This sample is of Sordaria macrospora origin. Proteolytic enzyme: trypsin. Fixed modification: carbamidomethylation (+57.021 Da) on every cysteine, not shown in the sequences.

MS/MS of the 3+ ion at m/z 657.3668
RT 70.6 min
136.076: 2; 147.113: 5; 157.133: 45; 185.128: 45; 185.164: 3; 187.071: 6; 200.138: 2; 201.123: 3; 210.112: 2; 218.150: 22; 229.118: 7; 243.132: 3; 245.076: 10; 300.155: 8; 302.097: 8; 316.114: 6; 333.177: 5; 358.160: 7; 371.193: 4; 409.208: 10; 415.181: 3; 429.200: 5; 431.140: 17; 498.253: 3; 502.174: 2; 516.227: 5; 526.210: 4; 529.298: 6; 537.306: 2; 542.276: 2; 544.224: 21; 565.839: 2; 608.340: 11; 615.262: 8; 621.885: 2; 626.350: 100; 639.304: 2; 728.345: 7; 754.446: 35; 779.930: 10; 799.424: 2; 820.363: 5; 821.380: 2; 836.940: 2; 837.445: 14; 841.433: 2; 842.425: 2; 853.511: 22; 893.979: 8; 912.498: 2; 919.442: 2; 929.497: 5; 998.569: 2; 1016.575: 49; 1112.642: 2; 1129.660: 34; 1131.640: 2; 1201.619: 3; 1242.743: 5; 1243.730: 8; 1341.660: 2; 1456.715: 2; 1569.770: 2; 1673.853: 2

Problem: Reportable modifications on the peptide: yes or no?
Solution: Modifications to report: none.

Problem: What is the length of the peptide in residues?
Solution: Length: 18 residues.

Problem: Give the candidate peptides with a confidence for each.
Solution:
  IAIDADEILYVKPPVDAK - high

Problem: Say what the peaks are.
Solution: y6 = 626.350; y9 = 1016.575; a2 = 157.133; b2 = 185.128; y7 = 754.446; y10 = 1129.660; y8 = 853.511; y2 = 218.150; internal DADE = 431.140; y6-H2O = 608.340; internal PPVD = 409.208; internal DE = 245.076; internal DAD = 302.097; internal AID = 300.155; internal ID = 229.118; internal DEI = 358.160; b7 = 728.345; internal ADE = 316.114; y5 = 529.298; internal DA = 187.071; y1 = 147.113; y3 = 333.177; internal ADEI = 429.200; y11 = 1242.743; internal AIDA = 371.193; internal IDAD = 415.181; internal EI = 243.132; y2-NH3 = 201.123; y15^2 = 836.940; y2-H2O = 200.138; y10-NH3 = 1112.642; b8 = 841.433; b17^2 = 912.498; immonium Y = 136.076; y9-H2O = 998.569

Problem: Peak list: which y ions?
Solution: y1, y2, y3, y5, y6, y7, y8, y9, y10, y11 and y15.

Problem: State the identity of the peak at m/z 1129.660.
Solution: m/z 1129.660 = y10; the last 10 residues (LYVKPPVDAK), charge 1+.

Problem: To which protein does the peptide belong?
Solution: tRNA-binding domain-containing protein (SMACR_01042, A0A8S8ZTN3), residues 108 to 125.

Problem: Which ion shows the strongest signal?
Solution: m/z 626.350 is identified as y6, representing the last 6 residues (PPVDAK), charge 1+.